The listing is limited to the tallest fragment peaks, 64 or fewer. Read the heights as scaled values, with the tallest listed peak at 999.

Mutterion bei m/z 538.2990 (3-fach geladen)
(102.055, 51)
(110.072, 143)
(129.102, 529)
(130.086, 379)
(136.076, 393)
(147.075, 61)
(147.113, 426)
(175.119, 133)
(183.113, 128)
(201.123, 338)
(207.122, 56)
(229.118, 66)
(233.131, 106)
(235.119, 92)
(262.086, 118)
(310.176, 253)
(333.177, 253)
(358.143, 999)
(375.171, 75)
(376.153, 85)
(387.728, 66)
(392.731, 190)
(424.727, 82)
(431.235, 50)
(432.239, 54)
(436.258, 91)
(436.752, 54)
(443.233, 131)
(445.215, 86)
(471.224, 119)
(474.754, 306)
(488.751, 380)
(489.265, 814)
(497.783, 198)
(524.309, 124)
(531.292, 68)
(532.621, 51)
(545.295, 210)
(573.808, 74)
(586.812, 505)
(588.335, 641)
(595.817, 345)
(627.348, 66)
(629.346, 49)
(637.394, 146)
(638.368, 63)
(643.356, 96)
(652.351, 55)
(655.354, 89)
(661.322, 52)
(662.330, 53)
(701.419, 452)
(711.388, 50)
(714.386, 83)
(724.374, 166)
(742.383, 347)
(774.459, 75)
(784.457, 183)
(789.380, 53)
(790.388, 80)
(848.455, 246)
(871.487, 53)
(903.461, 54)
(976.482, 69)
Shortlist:
* SSNRPLSPHLTIYK - 99%
Calculated monoisotopic mass: 1611.8733 Da
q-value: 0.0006
Protein: Succinate dehydrogenase cytochrome b560 subunit, mitochondrial (Sdhc, Q9CZB0)
Measured neutral mass: 1611.875 Da
Residues whose order the peaks leave open: S1-R4, P5-L6
Peak labels: 110.072 is immonium H; 129.102 is y1-18; 130.086 is y1-17; 136.076 is immonium Y; 147.075 is a2; 147.113 is y1; 310.176 is y2; 387.728 is y6(2+); 436.258 is y7(2+); 445.215 is b4; 488.751 is b9(2+); 524.309 is y4; 532.621 is prec-17(3+); 545.295 is b10(2+); 586.812 is b11-18(2+); 595.817 is b11(2+); 637.394 is y5; 643.356 is b12-18(2+); 652.351 is b12(2+); 655.354 is b6; 711.388 is y12-17(2+); 714.386 is a7; 724.374 is b7-18; 742.383 is b7; 774.459 is y6; 976.482 is b9

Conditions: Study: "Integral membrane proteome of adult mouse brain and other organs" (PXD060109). The sample was sourced from Mus musculus. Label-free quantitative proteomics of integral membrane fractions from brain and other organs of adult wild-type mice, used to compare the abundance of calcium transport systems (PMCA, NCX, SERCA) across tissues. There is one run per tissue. Enzyme: trypsin.